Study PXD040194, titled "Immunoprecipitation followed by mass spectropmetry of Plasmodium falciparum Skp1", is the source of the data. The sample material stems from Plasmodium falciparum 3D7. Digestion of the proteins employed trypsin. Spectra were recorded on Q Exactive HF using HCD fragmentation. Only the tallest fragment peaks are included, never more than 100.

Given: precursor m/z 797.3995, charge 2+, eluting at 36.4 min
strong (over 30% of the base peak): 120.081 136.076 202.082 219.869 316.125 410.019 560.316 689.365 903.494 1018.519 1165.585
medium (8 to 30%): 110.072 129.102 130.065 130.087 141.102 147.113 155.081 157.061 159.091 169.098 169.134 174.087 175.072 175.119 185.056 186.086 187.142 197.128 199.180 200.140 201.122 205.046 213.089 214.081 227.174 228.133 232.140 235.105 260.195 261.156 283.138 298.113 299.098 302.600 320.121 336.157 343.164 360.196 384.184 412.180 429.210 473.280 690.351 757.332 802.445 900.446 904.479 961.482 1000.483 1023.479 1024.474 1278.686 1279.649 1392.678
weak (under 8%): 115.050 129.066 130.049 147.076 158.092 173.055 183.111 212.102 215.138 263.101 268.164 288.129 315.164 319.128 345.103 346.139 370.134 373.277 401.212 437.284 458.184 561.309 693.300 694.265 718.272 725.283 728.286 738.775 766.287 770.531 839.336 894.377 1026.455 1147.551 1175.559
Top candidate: NSNLFDTIESLQGR - very strong, 99%
Modifications: none
Calculated monoisotopic mass: 1592.7794 Da
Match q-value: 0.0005
Measured neutral mass: 1592.784 Da
Interpreted peaks:
175.119 → y1
232.140 → y2
360.196 → y3
473.280 → y4
560.316 → y5
689.365 → y6
802.445 → y7
903.494 → y8
1018.519 → y9
1165.585 → y10
1278.686 → y11
202.082 → b2
316.125 → b3
429.210 → b4
158.092 → y1-NH3
185.056 → b2-NH3
298.113 → b3-H2O
299.098 → b3-NH3
412.180 → b4-NH3
174.087 → a2
288.129 → a3
401.212 → a4
183.111 → SL-H2O internal
186.086 → QG internal
187.142 → TI-CO internal
197.128 → TI-H2O internal
200.140 → NL-CO internal
201.122 → SL internal
215.138 → TI internal
228.133 → NL internal
263.101 → FD internal
315.164 → SNL internal
120.081 → F immonium